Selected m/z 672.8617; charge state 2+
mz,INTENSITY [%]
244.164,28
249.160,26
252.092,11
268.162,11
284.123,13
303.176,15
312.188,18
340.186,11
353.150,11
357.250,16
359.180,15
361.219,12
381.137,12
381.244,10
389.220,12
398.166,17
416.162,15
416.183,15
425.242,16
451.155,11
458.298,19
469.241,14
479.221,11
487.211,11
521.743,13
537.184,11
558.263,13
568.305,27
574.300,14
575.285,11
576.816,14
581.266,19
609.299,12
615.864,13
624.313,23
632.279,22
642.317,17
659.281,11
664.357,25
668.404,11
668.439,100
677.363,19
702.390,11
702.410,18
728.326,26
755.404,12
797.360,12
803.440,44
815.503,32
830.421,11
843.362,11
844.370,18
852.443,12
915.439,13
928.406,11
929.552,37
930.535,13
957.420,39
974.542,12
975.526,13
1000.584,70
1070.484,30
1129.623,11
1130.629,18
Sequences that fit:
* NTEANFPITLPK	0.99
Elemental formula: C61H97N15O19; Theoretical neutral mass: 1343.7085 Da; Intensity explained: 32%; Bond coverage: 8 of 11; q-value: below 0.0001; Source protein: Meiotically up-regulated gene 31 protein (mug31, Q9US56); Precursor neutral mass: 1343.709 Da; Order not fixed by the main ion series: N1-T2, P7-I8, P11-K12
Annotated peaks:
244.164 → y2
357.250 → y3
398.166 → b4-H2O
416.183 → b4
458.298 → y4
659.281 → b6-H2O
664.357 → precursor-NH3 2+
668.439 → y6
815.503 → y7
929.552 → y8
1000.584 → y9
1129.623 → y10

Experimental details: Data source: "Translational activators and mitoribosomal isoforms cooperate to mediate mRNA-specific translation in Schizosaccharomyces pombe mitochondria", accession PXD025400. Origin (species): Schizosaccharomyces pombe 927. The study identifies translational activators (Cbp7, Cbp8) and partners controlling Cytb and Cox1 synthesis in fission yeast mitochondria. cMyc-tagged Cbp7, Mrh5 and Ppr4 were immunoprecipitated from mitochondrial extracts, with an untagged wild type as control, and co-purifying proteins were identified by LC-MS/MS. Recorded for this sample: material: mitochondria; extract: anti-cMyc immunoprecipitate. Proteins were digested with trypsin. The instrument in this experiment was timsTOF Pro.